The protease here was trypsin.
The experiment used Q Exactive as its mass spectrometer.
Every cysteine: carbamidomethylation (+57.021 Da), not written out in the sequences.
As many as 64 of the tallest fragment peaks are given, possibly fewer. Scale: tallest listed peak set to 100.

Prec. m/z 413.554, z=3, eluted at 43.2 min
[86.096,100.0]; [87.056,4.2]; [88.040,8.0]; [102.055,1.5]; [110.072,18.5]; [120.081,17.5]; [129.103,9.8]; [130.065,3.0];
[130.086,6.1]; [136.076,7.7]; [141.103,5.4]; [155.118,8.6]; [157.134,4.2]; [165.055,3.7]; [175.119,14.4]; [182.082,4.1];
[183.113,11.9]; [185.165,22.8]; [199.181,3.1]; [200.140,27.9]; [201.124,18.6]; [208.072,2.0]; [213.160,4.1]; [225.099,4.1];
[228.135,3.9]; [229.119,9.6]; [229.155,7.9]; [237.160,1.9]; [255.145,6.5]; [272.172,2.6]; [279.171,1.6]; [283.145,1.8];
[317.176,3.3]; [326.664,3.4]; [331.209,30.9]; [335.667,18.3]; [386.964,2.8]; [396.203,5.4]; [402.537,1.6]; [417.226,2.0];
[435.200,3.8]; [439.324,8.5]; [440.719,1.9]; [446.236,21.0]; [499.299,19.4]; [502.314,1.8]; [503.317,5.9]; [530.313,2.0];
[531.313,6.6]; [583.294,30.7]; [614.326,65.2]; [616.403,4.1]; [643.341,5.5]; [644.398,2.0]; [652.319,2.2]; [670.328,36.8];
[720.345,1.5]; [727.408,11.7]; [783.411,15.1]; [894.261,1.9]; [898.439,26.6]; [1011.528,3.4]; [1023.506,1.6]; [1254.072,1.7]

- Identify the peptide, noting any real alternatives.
  NLLDISHN[Deamidated]GVR
Reliability: 0.99

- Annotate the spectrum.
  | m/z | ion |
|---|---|
| 86.096 | immonium L/I |
| 87.056 | a1 |
| 88.040 | immonium D |
| 110.072 | immonium H |
| 175.119 | y1 |
| 183.113 | int(IS-H2O) |
| 200.140 | a2 |
| 201.124 | int(IS) |
| 225.099 | int(SH) |
| 228.135 | b2 |
| 229.119 | int(LD) |
| 326.664 | y6-H2O++ |
| 331.209 | y3 |
| 335.667 | y6++ |
| 440.719 | y8-H2O++ |
| 446.236 | y4 |
| 583.294 | y5 |
| 652.319 | y6-H2O |
| 670.328 | y6 |
| 783.411 | y7 |
| 898.439 | y8 |
| 1011.528 | y9 |

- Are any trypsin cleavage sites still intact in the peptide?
  Zero.